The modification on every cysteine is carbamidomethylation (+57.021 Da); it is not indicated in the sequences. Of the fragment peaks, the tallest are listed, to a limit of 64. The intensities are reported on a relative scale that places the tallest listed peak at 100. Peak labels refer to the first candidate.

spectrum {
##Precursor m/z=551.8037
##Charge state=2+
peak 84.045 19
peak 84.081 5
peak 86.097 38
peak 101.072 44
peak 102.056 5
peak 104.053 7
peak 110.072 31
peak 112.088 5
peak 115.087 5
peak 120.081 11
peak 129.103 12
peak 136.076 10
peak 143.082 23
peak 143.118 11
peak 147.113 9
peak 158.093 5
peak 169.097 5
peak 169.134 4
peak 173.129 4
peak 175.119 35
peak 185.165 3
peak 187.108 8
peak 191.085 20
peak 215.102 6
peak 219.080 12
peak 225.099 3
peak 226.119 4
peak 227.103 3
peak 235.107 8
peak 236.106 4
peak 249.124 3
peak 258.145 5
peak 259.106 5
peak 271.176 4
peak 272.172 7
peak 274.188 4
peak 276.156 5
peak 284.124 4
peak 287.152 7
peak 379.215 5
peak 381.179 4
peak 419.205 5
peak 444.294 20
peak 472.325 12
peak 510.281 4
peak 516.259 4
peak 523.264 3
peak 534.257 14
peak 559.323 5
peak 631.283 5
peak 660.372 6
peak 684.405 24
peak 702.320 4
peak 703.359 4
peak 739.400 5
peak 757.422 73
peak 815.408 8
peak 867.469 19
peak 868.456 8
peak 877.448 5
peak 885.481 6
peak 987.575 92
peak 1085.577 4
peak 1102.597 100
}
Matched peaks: prec = 1102.60 | y8 = 987.58 | immonium L/I = 86.10 | y1 = 175.12 | y6 = 684.41 | y4 = 472.33 | immonium F = 120.08 | b7 = 815.41 | a2 = 235.11 | b5 = 631.28 | immonium R-NH3 = 112.09 | b3 = 419.21 | y1-NH3 = 158.09 | b4 = 516.26 | y2-NH3 = 271.18 | internal-PDA = 284.12 | b6 = 702.32
Match: DFRPDAIIR (confident, 99%)
Mods: none | Calculated mass: 1101.5931 Da | Intensity explained: 43% | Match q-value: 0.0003 | Source protein: L-noviosyl transferase (novM2, A0ABY3YWG7) | Residues: 114-122 | Protein's organism: Streptomyces rimosus | Neutral mass: 1101.593 Da

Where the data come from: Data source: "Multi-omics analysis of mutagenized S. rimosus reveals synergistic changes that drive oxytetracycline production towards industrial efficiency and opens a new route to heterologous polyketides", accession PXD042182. The biological material was derived from Streptomyces rimosus subsp. rimosus. Sample conditions: material: cells. Digestion of the proteins employed trypsin. MS/MS acquired on Q Exactive HF. The peak lists were processed by MaxQuant, which moves fragments of known charge to their 1+ m/z.